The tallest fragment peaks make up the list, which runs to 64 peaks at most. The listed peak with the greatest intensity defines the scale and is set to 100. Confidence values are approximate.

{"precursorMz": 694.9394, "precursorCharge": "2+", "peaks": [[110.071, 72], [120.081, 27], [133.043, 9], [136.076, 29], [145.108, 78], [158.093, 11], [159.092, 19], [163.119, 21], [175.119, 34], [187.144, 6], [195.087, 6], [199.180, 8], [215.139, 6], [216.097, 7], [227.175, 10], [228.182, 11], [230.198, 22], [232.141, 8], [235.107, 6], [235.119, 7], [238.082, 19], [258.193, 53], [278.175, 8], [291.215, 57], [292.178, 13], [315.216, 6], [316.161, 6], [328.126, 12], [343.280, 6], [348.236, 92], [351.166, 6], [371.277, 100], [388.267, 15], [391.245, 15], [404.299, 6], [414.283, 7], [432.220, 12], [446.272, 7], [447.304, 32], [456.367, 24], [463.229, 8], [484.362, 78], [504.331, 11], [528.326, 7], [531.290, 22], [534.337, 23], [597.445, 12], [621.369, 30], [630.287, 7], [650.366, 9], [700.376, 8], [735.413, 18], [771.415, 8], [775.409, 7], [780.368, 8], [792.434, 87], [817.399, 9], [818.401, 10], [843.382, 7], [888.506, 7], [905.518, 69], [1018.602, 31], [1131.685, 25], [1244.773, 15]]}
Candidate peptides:
* [+144.1021]-LLLIGNSSVGK[+144.1021] (confidence 40%)
* [+144.1021]-ILIIGNSSVGK[+144.1021] (confidence 40%)
* [+144.1021]-LLIIGNSSVGK[+144.1021] (confidence 15%)
Mass alone cannot separate the I and L versions.
Neutral mass: 1387.864 Da
Fragment ions (best match):
291.22: y(1)
348.24: y(2)
447.30: y(3)
534.34: y(4)
621.37: y(5)
735.41: y(6)
792.43: y(7)
905.52: y(8)
1018.60: y(9)
1131.69: y(10)
258.19: b(1)
371.28: b(2)
484.36: b(3)
597.45: b(4)
775.41: y(7)-NH3
230.20: a(1)
343.28: a(2)
456.37: a(3)
199.18: int LL-CO
227.18: int LL
145.11: cleaved tag

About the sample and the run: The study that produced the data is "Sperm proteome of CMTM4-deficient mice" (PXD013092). Taxonomy: Mus musculus. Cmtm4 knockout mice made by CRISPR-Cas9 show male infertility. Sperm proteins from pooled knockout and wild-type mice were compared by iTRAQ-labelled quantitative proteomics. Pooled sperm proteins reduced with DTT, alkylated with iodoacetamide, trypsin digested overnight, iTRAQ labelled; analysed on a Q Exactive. Conditions of this sample: material: sperm; itraq mix: Cmtm4 knockout and wild type. Proteolysis was carried out with trypsin. Data acquired on Q Exactive.